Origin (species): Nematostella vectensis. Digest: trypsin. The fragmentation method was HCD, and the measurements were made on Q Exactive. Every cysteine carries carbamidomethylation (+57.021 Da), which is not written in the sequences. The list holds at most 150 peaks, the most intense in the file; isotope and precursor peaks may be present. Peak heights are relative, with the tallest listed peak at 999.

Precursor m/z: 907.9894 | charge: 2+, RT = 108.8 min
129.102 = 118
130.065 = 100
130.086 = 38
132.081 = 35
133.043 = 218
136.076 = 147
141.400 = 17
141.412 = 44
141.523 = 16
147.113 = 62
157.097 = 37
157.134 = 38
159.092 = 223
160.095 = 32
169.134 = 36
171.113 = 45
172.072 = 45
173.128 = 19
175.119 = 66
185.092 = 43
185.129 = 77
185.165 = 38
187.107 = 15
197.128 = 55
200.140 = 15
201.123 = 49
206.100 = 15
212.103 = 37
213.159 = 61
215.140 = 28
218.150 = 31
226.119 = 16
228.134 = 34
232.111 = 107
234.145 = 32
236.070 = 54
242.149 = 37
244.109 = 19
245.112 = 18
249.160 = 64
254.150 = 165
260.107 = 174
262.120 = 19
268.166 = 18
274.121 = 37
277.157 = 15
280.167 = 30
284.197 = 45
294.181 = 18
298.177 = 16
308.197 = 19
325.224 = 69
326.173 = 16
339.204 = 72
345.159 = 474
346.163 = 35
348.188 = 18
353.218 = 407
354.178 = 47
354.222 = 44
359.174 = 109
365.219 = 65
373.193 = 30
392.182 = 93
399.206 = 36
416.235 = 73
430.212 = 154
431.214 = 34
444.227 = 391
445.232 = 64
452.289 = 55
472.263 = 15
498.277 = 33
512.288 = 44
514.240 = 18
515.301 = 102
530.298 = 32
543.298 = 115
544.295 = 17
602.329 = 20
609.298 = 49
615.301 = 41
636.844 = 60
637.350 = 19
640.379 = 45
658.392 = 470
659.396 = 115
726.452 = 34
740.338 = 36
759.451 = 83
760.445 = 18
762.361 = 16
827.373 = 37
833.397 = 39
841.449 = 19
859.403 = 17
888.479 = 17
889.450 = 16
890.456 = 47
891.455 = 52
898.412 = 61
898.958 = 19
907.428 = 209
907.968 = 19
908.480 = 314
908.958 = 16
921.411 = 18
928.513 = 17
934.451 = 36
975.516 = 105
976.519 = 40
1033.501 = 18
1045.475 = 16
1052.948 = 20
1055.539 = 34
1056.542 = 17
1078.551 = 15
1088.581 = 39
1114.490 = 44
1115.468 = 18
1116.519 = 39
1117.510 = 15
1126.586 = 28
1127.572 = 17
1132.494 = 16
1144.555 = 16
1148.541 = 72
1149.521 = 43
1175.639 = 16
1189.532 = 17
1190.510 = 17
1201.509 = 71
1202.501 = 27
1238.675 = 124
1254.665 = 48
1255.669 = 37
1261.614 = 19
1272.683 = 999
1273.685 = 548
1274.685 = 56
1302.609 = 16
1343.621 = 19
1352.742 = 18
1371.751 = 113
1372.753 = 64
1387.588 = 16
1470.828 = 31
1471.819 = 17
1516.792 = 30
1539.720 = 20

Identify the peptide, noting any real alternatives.
- ALCVVPSLSETPPVFAK | 0.99

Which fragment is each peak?
1272.683 y12, 1273.685 y12 M+1, 345.159 b3, 658.392 y6, 444.227 b4, 133.043 imm. C(cam), 260.107 int. CV, 129.102 y1-18, 659.396 y6 M+1, 543.298 b5, 1371.751 y13, 359.174 int. CVV, 232.111 int. CV-28, 975.516 y9, 515.301 a5, 185.129 b2, 416.235 a4, 365.219 y3, 445.232 b4 M+1, 1372.753 y13 M+1, 147.113 y1, 636.844 y12^2, 1274.685 y12 M+2, 197.128 int. VP, 201.123 y2-17, 1254.665 y12-18, 512.288 int. PPVFA, 185.092 int. PS, 615.301 int. PSLSET, 976.519 y9 M+1, 157.134 a2, 130.086 y1-17, 1255.669 y12-18 M+1, 274.121 int. LC, 157.097 int. PS-28, 169.134 int. VP-28, 346.163 b3 M+1, 431.214 int. LSET, 1470.828 y14, 218.150 y2, 373.193 int. LCV, 280.167 int. PSL-18, 637.350 y12^2 M+1, 348.188 y3-17, 294.181 int. PPV, 888.479 y8, 1471.819 y14 M+1, 298.177 int. PSL, 1175.639 y11, 200.140 y2-18

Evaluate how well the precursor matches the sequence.
The error is -0.3 ppm, given a calculated m/z of 907.9897.

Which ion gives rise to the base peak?
That's y12 at m/z 1272.683, in other words the last 12 residues (PSLSETPPVFAK), charge 1+.

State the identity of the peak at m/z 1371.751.
m/z 1371.751 is labelled y13, which refers to the last 13 residues (VPSLSETPPVFAK), charge 1+.

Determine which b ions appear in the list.
b2, b3, b4 and b5.